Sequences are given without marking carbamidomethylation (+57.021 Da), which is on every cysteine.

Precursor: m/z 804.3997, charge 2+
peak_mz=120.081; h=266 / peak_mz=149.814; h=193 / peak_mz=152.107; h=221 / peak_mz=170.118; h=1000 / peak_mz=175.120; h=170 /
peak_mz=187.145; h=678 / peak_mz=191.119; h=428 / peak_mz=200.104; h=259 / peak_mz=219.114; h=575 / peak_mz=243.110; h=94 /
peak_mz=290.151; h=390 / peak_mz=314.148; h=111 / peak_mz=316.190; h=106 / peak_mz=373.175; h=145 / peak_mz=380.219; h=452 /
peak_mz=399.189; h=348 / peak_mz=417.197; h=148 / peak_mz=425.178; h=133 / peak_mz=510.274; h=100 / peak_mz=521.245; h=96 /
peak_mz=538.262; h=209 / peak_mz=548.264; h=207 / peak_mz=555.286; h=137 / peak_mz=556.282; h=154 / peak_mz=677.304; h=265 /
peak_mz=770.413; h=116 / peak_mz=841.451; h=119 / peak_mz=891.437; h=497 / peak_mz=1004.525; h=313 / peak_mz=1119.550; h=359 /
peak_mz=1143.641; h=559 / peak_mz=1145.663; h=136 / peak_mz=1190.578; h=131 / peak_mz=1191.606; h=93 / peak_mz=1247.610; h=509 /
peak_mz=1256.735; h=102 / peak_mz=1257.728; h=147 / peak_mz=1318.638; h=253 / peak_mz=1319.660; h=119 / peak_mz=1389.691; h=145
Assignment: AFAAGADIK[+86.0368]EMQNR
Match confidence: 0.90
Other contenders: n/a
Share of listed intensity explained: 46%; Bonds covered: 10 of 13; Residues whose order the peaks leave open: A1-F2, M11-N13
Assigned peaks: 120.081 imm. F | 175.120 y1 | 191.119 a2 | 200.104 int(AAG) | 219.114 b2 | 243.110 int(QN) | 290.151 b3 | 548.264 y4 | 677.304 y5 | 891.437 y6 | 1004.525 y7 | 1119.550 y8 | 1190.578 y9 | 1247.610 y10 | 1318.638 y11 | 1389.691 y12

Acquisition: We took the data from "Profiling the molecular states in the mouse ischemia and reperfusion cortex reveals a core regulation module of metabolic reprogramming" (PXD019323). Taxon: Mus musculus. Protease: trypsin. Fragmentation was carried out by HCD, with Q Exactive Plus as the instrument.